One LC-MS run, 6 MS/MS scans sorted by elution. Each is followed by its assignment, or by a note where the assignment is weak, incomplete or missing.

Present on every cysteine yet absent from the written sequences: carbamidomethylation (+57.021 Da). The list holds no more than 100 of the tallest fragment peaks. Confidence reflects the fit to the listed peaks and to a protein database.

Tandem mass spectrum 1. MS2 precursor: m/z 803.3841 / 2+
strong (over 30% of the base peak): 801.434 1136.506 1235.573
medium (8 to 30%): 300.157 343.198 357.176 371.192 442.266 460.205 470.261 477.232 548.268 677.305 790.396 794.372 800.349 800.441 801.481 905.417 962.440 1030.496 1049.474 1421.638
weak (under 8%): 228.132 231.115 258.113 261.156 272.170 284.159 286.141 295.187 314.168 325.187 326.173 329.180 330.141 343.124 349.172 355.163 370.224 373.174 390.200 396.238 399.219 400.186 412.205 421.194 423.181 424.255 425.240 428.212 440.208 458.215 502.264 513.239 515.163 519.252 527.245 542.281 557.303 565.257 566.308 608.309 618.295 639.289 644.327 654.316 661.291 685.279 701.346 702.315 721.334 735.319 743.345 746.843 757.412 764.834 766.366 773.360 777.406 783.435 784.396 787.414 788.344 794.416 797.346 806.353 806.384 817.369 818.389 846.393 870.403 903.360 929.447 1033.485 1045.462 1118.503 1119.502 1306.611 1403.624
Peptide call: LAN[Deamidated]AVSSGDLEAQDSK, probability 99%
Mods: deamidation on N3
Formula: C65H108N18O29
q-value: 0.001
Measured neutral mass: 1604.754 Da
Order not shown by the fragments: D14-K16
Matched peaks: {"286.141": "N[Deamidated]AV internal", "300.157": "b3", "314.168": "LEA internal", "343.198": "a4", "349.172": "y3", "357.176": "AN[Deamidated]AV internal", "371.192": "b4", "373.174": "N[Deamidated]AVS internal", "442.266": "a5", "460.205": "y4-NH3", "470.261": "b5", "477.232": "y4", "548.268": "y5", "618.295": "y12++", "644.327": "b7", "677.305": "y6", "701.346": "b8", "702.315": "y14-H2O++", "746.843": "y15++", "773.360": "y7-NH3", "790.396": "y7", "794.372": "p-H2O++", "905.417": "y8", "962.440": "y9", "1049.474": "y10", "1118.503": "y11-H2O", "1136.506": "y11", "1235.573": "y12", "1306.611": "y13", "1403.624": "y14-H2O", "1421.638": "y14"}

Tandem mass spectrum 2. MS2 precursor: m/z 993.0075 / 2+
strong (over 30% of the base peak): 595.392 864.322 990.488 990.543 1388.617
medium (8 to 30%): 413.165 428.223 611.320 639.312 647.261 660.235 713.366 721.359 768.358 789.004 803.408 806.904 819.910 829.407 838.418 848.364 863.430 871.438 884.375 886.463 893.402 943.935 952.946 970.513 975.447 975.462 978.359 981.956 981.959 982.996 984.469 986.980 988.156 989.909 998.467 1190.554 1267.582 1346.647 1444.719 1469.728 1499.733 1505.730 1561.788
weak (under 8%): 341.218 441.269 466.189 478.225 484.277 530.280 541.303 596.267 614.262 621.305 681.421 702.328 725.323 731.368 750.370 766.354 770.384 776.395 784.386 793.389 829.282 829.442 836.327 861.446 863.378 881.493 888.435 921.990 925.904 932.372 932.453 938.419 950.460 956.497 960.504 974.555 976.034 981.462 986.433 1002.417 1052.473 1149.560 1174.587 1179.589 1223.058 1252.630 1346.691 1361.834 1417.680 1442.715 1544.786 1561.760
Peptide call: LQELGPMTQM[Oxidation]QDPPLLR with an M+2 precursor, probability 30%; alternatively LQELGPM[Oxidation]TQMQDPPLLR with an M+2 precursor, probability 15%
Same sequence; the site is what is uncertain.
Measured neutral mass: 1984.000 Da (M+2 peak)
Matched peaks (top candidate): {"484.277": "b4", "541.303": "b5", "595.392": "y5", "750.370": "y13++", "806.904": "y14++", "871.438": "y15++", "981.462": "b9-NH3", "982.996": "p-H2O++", "1388.617": "b12", "1442.715": "y12", "1499.733": "y13"}

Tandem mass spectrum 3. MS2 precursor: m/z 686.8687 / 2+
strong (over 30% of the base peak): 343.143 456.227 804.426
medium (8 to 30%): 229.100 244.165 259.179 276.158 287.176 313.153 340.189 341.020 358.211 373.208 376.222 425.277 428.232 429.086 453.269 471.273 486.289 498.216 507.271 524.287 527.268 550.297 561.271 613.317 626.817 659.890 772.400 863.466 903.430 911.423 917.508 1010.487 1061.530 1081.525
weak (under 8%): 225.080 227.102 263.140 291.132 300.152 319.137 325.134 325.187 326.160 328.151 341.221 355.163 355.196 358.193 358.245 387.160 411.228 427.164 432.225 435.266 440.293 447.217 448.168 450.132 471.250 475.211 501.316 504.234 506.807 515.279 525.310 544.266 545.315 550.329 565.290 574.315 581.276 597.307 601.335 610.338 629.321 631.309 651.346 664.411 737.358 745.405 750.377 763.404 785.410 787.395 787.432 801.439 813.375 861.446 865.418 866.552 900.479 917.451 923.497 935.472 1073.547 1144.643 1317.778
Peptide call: [Delta:H(2)C(2)]-MANLIGFNLEPK, probability 90%
Mods: an acetaldehyde adduct on the N-terminus
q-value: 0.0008
Measured neutral mass: 1371.723 Da
Order not shown by the fragments: M1-A2, G6-N8, P11-K12
Matched peaks: {"229.100": "b2", "244.165": "y2", "319.137": "GFN internal", "325.134": "b3-H2O", "340.189": "LEP internal", "341.221": "NLI internal", "343.143": "b3", "355.196": "y3-H2O", "373.208": "y3", "428.232": "a4", "432.225": "IGFN internal", "456.227": "b4", "486.289": "y4", "787.395": "y7-NH3", "804.426": "y7", "900.479": "y8-NH3", "917.508": "y8", "1144.643": "y10"}

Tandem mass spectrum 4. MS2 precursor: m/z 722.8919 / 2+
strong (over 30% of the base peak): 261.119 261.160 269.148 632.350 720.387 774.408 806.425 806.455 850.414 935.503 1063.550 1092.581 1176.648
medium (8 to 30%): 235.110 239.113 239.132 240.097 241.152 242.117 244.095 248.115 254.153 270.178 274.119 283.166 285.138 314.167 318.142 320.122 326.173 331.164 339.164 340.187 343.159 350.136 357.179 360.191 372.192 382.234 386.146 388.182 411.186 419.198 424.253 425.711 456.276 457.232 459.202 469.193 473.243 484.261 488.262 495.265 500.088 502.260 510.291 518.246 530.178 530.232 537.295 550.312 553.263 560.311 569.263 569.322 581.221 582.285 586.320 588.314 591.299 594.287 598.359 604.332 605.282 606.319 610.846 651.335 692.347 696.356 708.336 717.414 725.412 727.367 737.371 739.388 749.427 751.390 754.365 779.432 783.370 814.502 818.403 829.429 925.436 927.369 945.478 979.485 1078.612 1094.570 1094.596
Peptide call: [Delta:H(2)C(2)]-LELQEGISLFNR, probability 40%
Measured neutral mass: 1443.769 Da
Matched peaks: {"241.152": "a2", "269.148": "b2", "382.234": "b3", "419.198": "y3-NH3", "510.291": "b4", "696.356": "b6", "749.427": "y6", "806.455": "y7", "935.503": "y8", "1063.550": "y9", "1176.648": "y10"}

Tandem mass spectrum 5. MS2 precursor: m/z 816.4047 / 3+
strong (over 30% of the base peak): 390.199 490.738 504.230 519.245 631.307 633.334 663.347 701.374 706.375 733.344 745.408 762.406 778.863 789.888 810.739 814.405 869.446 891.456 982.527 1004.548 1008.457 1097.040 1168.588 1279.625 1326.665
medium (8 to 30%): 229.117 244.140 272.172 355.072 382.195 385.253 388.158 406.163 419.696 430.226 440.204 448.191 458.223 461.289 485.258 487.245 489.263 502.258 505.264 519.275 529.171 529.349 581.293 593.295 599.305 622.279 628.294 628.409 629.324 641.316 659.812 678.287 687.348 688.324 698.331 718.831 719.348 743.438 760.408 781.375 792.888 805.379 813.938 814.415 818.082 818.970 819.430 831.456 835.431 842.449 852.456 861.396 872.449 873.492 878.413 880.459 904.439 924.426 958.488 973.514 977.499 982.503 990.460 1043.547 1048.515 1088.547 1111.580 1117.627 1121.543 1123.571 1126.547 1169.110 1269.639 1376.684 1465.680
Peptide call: [Delta:H(2)C(2)]-VEESGEHTILGTGELYLDSIMK, probability 40%
Measured neutral mass: 2446.192 Da
Matched peaks: {"448.191": "b8++", "505.264": "LYLD internal", "593.295": "y5", "631.307": "b12-H2O++", "659.812": "b13-H2O++", "706.375": "y6", "733.344": "b14++", "789.888": "b15++", "810.739": "p-NH3+++", "869.446": "y7", "982.527": "y8", "990.460": "b9-H2O", "1008.457": "b9", "1097.040": "y20++", "1111.580": "y9", "1121.543": "b10", "1168.588": "y10", "1269.639": "y11", "1279.625": "b12", "1326.665": "y12", "1465.680": "b14"}

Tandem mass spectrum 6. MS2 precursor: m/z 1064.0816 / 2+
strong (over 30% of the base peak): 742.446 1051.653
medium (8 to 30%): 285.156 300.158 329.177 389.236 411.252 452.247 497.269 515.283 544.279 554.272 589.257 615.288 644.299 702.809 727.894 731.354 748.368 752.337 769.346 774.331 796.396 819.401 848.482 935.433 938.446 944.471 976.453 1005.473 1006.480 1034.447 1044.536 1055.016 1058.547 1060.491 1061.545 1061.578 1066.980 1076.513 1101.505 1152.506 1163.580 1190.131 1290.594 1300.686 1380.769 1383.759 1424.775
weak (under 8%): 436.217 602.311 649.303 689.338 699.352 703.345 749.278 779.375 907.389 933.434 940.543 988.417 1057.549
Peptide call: [Delta:H(2)C(2)]-FIM[Oxidation]NTVADAAPIVPVSAQLK, probability 40%
Measured neutral mass: 2126.149 Da
Matched peaks: {"649.303": "b5", "742.446": "y7", "748.368": "b6", "819.401": "b7", "1005.473": "b9", "1006.480": "b9 M+1", "1051.653": "y10", "1076.513": "b10"}

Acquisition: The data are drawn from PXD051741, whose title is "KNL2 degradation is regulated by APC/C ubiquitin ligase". Material from Arabidopsis thaliana was analysed. The sample: extract: IgG bead affinity purification, in-gel tryptic digest. Cleavage enzyme: trypsin. Note that the instrument was maXis.